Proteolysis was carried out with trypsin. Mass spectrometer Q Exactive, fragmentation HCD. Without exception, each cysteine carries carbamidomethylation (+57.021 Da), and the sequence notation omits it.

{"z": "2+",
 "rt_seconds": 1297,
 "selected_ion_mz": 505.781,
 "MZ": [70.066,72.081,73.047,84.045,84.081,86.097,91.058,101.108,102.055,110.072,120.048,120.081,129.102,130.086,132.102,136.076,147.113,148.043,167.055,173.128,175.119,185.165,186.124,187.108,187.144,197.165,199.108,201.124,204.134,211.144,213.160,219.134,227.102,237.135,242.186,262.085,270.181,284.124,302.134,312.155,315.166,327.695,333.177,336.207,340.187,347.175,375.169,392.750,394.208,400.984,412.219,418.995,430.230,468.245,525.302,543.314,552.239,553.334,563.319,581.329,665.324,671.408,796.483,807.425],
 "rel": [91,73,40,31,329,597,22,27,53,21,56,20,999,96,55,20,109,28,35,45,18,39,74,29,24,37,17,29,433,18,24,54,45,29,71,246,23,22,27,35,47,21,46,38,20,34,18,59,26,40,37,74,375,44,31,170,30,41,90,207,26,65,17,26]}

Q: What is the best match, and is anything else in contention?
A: (pyro)-QDIKLPEGK, probability 99%

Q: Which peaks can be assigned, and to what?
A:
129.102  y1-H2O
86.097  immonium L/I
204.134  y2
430.230  y4
84.081  immonium K-NH3
581.329  b5
543.314  y5
147.113  y1
130.086  y1-NH3
70.066  immonium P
563.319  b5-H2O
186.124  y2-H2O
242.186  internal IK
671.408  y6
392.750  y7++
102.055  immonium E
315.166  y3-H2O
333.177  y3
227.102  internal PE
468.245  b4
553.334  a5
336.207  y6++
412.219  y4-H2O
312.155  a3
84.045  a1
525.302  y5-H2O
187.108  y2-NH3
101.108  immonium K
807.425  b7
284.124  internal PEG
327.695  y6-NH3++
340.187  internal LPE
211.144  internal LP
199.108  internal PE-CO

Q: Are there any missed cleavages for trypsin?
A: 1, after K4.

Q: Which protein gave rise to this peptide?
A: ABC transporter related protein (Cthe_1862, A3DGK4, Acetivibrio thermocellus), residues 261 to 269.

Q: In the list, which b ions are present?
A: b4, b5 and b7.